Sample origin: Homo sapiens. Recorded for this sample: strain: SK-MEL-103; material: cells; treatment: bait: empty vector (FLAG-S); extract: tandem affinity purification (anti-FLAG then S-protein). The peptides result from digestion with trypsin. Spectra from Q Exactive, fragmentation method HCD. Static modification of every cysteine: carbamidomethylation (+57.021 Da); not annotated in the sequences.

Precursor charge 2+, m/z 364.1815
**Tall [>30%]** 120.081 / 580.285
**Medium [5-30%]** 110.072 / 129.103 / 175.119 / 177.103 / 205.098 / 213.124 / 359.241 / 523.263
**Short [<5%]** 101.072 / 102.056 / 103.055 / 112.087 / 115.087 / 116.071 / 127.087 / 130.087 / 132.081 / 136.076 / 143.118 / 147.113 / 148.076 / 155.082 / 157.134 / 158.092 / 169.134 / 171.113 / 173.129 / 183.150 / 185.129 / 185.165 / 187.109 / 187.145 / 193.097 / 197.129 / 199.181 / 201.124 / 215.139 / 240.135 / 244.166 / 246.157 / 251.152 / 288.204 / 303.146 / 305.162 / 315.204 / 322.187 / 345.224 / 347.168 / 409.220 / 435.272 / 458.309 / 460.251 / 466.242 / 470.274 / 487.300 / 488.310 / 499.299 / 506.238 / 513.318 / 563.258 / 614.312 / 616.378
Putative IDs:
1. FGGGSFR, 99%
Modifications: none | Error: +4.8 ppm | Intensity explained: 63% | Bond coverage: 6 of 6 | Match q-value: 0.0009 | Source protein: Keratin, type I cytoskeletal 10 (KRT10, P13645) | Protein positions: 80-86 | Taxon: Homo sapiens | Precursor neutral mass: 726.348 Da | Specificity: one end was not made by the enzyme | Order not shown by the fragments: none
Annotated peaks: 112.09 is imm R-NH3, 120.08 is imm F, 158.09 is y1-NH3, 175.12 is y1, 177.10 is a2, 205.10 is b2, 305.16 is y2-NH3, 322.19 is y2, 409.22 is y3, 466.24 is y4, 506.24 is y5-NH3, 523.26 is y5, 563.26 is y6-NH3, 580.29 is y6